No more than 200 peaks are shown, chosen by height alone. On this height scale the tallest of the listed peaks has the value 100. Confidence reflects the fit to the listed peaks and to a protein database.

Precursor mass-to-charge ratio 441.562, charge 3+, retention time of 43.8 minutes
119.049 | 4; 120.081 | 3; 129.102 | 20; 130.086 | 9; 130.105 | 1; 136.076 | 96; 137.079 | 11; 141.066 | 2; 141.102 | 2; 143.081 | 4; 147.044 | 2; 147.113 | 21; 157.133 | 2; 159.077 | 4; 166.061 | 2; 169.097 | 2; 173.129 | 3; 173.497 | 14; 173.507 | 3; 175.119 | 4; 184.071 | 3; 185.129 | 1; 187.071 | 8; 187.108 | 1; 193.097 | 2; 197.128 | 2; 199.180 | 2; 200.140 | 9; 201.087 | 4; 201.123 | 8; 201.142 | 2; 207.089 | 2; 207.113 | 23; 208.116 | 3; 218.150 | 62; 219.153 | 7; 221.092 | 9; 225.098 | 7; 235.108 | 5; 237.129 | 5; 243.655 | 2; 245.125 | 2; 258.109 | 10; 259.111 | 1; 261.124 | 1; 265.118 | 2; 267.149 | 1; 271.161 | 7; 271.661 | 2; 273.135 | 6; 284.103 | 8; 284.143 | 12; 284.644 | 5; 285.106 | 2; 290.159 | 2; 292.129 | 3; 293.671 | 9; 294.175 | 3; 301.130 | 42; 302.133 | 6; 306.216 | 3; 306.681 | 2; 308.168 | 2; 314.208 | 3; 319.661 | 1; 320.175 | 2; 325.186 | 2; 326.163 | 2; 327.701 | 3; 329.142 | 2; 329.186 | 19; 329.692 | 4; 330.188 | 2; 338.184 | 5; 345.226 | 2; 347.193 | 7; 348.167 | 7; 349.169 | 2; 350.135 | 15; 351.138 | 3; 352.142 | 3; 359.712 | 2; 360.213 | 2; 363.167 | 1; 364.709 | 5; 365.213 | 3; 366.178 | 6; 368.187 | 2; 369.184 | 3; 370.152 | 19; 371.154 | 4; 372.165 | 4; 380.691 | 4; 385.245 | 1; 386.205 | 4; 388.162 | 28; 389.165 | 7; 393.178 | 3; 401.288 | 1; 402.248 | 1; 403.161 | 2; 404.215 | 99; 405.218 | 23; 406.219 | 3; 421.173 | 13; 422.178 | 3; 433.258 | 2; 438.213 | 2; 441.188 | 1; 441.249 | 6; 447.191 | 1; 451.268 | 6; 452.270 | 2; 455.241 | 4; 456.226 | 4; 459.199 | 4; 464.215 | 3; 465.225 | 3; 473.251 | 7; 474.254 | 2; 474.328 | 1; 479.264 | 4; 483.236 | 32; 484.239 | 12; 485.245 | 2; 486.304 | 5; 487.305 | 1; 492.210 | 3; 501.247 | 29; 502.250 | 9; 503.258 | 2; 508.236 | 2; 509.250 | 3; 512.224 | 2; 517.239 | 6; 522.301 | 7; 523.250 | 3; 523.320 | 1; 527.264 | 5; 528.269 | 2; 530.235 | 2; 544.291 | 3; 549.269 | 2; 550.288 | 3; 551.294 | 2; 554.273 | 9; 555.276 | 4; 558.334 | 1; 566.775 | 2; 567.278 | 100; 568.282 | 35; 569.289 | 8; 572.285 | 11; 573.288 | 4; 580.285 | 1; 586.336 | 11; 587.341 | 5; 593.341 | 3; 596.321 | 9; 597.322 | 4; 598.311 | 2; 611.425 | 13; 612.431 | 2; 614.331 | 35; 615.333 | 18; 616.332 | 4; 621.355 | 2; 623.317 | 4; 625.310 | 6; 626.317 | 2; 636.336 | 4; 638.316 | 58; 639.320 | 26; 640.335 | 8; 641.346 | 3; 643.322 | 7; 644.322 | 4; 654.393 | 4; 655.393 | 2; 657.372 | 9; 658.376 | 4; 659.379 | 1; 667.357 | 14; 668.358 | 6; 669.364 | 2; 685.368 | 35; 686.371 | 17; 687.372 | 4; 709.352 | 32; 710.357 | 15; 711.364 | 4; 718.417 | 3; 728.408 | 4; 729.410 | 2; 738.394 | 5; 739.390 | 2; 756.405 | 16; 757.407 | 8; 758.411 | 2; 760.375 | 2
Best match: YHSLLAAYGEAK (prob. 98%)
PTMs: none | Chemical formula: C61H91N15O18 | Calculated monoisotopic mass: 1321.6667 Da | Cleavages seen: 10 of 11 | Neutral mass: 1321.664 Da | Order not fixed by the main ion series: Y1-H2
Ions assigned: 567.278 (y5); 404.215 (y4); 136.076 (immonium Y); 218.150 (y2); 638.316 (y6); 301.130 (b2); 568.282 (y5 isotope); 685.368 (b6); 614.331 (b5); 709.352 (y7); 483.236 (b4-H2O); 501.247 (b4); 388.162 (b3); 639.320 (y6 isotope); 207.113 (internal AY-CO); 405.218 (y4 isotope); 147.113 (y1); 129.102 (y1-H2O); 329.186 (y3-H2O); 370.152 (b3-H2O); 615.333 (b5 isotope); 686.371 (b6 isotope); 756.405 (b7); 350.135 (internal YGE); 710.357 (y7 isotope); 667.357 (b6-H2O); 421.173 (internal AYGE); 484.239 (b4-H2O isotope); 284.143 (y5++); 586.336 (a5); 137.079 (immonium Y isotope); 258.109 (internal GEA); 502.250 (b4 isotope); 657.372 (a6); 200.140 (y2-H2O); 596.321 (b5-H2O); 130.086 (y1-NH3); 221.092 (internal YG); 569.289 (y5 2nd isotope); 757.407 (b7 isotope); 187.071 (internal GE); 201.123 (y2-NH3); 347.193 (y3); 219.153 (y2 isotope); 389.165 (b3 isotope); 225.098 (internal HS); 473.251 (a4); 273.135 (a2); 302.133 (b2 isotope); 668.358 (b6-H2O isotope); 451.268 (internal HSLL); 587.341 (a5 isotope); 235.108 (internal AY); 284.644 (y5++ isotope); 738.394 (b7-H2O); 338.184 (internal HSL); 711.364 (y7 2nd isotope); 371.154 (b3-H2O isotope); 687.372 (b6 2nd isotope); 597.322 (b5-H2O isotope); 201.087 (internal EA); 143.081 (internal AA); 658.376 (a6 isotope); 728.408 (a7); 159.077 (internal GE-CO); 616.332 (b5 2nd isotope); 386.205 (y4-H2O); 406.219 (y4 2nd isotope); 422.178 (internal AYGE isotope); 351.138 (internal YGE isotope); 292.129 (internal AYG); 314.208 (internal SLL); 208.116 (internal AY-CO isotope); 485.245 (b4-H2O 2nd isotope); 729.410 (a7 isotope); 758.411 (b7 2nd isotope); 549.269 (y5-H2O); 452.270 (internal HSLL isotope); 207.089 (internal HS-H2O); 193.097 (internal YG-CO); 503.258 (b4 2nd isotope); 330.188 (y3-H2O isotope); 157.133 (internal LA-CO); 474.254 (a4 isotope); 669.364 (b6-H2O 2nd isotope); 201.142 (y2-H2O isotope); 385.245 (internal SLLA); 319.661 (y6++); 363.167 (internal AAYG); 659.379 (a6 2nd isotope); 259.111 (internal GEA isotope); 185.129 (internal LA); 130.105 (y1-H2O isotope)

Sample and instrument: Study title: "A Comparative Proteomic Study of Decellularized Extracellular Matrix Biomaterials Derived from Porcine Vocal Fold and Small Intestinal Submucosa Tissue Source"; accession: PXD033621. Sample from Sus scrofa. Vocal fold dECM made by NaCl lysis, nuclease and isopropanol washes, then cryomilling. Lysates run as a single stacking gel band, reduced with DTT, alkylated with iodoacetic acid, trypsin digested. Nano-LC C18 3 h gradient, Orbitrap Fusion, HCD top speed. Conditions of this sample: material: vocal fold; treatment: native (not decellularized). For digestion, trypsin was used. Instrument: Orbitrap Fusion.